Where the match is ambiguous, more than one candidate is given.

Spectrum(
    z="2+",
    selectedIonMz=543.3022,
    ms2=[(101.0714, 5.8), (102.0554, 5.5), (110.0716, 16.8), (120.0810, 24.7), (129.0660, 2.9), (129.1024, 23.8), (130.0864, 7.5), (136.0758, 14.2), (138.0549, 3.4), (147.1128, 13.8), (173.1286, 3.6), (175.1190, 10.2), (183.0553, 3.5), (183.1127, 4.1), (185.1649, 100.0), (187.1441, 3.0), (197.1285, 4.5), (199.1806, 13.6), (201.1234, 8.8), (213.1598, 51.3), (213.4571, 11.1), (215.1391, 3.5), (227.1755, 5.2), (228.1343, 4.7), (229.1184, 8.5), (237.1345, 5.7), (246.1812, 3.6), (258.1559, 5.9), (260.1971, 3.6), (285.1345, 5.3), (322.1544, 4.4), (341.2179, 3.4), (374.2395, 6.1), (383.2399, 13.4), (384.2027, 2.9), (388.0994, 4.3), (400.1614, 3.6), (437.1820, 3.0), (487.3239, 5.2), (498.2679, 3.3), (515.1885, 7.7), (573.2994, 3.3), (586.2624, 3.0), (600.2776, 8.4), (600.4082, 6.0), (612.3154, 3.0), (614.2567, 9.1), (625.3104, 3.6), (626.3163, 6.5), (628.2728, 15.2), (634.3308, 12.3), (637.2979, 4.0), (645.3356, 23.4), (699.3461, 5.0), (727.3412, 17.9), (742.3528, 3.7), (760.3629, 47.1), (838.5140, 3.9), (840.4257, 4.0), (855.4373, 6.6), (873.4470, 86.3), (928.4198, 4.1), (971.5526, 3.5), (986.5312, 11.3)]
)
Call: VLLDFDHVK
Assignment confidence: confident, 99%
Other possibilities: none
Modified residues: none | Chemical formula: C51H80N12O14 | Calculated monoisotopic mass: 1084.5917 Da | Precursor mass error: -1.7 ppm | Share of listed intensity explained: 68% | Bond coverage: 8 of 8 | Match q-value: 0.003 | Order taken from the database: none
Peak annotations:
- imm. H, 110.0716
- imm. F, 120.0810
- y1-H2O, 129.1024
- y1-NH3, 130.0864
- y1, 147.1128
- a2, 185.1649
- LL-CO internal, 199.1806
- LD-CO internal, 201.1234
- b2, 213.1598
- LL internal, 227.1755
- LD internal, 229.1184
- HV internal, 237.1345
- y2, 246.1812
- y3, 383.2399
- FDH internal, 400.1614
- y4, 498.2679
- DFDH internal, 515.1885
- y5, 645.3356
- y6-H2O, 742.3528
- y6, 760.3629
- b7, 840.4257
- y7-H2O, 855.4373
- y7, 873.4470
- y8, 986.5312

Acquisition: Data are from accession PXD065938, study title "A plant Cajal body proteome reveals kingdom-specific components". The sample was prepared from Nicotiana benthamiana. Digest: trypsin. Processing: isotope clusters collapsed and converted to charge 1; other peaks left as measured.